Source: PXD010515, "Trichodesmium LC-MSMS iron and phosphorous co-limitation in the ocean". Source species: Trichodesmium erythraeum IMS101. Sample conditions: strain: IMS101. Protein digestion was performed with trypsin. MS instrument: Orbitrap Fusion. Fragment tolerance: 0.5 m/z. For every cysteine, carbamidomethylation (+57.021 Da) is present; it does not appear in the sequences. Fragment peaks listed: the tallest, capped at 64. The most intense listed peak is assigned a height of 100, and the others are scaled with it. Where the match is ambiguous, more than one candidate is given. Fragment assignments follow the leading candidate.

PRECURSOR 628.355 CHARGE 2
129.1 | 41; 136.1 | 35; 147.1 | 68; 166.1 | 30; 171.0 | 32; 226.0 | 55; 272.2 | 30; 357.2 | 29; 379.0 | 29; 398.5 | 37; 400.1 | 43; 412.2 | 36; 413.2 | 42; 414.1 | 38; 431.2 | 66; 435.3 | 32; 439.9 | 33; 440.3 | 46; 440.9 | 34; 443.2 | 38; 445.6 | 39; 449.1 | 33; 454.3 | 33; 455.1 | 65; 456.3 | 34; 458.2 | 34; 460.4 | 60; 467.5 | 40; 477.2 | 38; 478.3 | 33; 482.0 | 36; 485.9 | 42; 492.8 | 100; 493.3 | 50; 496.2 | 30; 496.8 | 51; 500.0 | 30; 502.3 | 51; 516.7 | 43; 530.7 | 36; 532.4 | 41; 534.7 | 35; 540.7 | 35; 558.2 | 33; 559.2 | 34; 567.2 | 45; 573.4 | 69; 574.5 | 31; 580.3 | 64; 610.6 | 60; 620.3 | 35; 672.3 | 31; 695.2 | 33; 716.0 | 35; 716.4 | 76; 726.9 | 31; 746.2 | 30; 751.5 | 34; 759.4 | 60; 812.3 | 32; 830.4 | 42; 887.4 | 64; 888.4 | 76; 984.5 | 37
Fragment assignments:
- y1 +K, 147.1
- y4 +GVQ, 431.2
- y5 +A, 502.3
- y6 +A, 573.4
- y7 +V, 672.3
- y8 +S, 759.4
- y9 +A, 830.4
- y10 +G, 887.4
- y11 +P, 984.5
- y11^2, 492.8
- b2 +LG, 171.0
- b3 +T, 272.2
- y1-H2O, 129.1
- y3-NH3, 357.2
- y4-H2O, 413.2
- y6 iso1, 574.5
Candidate sequences: {"LGTPGASVAAGVQK": "confident"}
Modified residues: none; Chemical formula: C54H94N16O18; Calculated mass: 1254.6932 Da; Bonds covered: 10 of 13; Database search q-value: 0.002; Source protein: Phycocyanin, beta subunit (Tery_5049, Q10UW7); Observed mass: 1254.695 Da; Cleavage: one end was not made by the enzyme; Order not fixed by the main ion series: L1-G2, G11-Q13